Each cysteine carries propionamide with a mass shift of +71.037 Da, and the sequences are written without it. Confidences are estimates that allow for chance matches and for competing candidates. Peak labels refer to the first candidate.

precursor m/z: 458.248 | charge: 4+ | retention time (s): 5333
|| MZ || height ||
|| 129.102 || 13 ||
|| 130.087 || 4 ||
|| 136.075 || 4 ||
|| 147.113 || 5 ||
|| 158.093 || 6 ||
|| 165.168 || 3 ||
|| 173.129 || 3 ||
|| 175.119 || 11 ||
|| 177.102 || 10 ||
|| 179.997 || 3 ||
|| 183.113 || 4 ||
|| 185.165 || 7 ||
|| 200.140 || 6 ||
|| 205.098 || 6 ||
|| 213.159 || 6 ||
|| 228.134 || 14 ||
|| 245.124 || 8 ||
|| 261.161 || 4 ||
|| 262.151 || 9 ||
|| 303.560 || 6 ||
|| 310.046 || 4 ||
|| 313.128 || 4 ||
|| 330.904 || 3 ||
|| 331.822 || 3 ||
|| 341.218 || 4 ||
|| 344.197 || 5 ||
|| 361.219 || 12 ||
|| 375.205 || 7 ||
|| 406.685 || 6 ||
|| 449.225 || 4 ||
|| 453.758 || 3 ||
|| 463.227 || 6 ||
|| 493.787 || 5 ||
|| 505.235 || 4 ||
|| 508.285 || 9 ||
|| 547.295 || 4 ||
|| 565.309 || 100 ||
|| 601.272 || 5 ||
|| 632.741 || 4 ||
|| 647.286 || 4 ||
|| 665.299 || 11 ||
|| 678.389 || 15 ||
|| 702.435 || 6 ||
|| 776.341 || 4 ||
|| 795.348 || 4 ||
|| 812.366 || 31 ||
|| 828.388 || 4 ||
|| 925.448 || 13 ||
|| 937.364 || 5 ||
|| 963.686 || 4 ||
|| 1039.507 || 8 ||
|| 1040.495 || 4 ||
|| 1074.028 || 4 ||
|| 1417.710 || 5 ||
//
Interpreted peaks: {"175.119": "y1", "262.151": "y2", "361.219": "y3", "508.285": "y4", "565.309": "y5", "678.389": "y6", "665.299": "b7", "812.366": "b8", "406.685": "b8^2+", "925.448": "b9", "463.227": "b9^2+", "1039.507": "b10", "158.093": "y1-NH3", "245.124": "y2-NH3", "344.197": "y3-NH3", "547.295": "y5-H2O", "647.286": "b7-H2O", "795.348": "b8-NH3", "177.102": "int GF-CO", "200.140": "int LN-CO", "205.098": "int GF", "228.134": "int LN", "261.161": "int FL", "341.218": "int LNL"}
Possible identities: {"NPHASSAFLNLIGFVSR": 0.99}
Elemental formula: C83H128N24O23
Explained intensity: 69%
Backbone bonds with an ion: 10 of 16
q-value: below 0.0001
From protein: Biliverdin reductase A (BLVRA, A0AAA9T1Q1)
Location: 53-69
Precursor neutral mass: 1828.963 Da

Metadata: Material from Bos taurus was analysed. Experimental condition: strain: German Holstein; material: kidney cortex and medulla; medium: total mixed ration, 15% crude protein. Digestion protease: trypsin. Measurements were performed with Q Exactive HF as the instrument.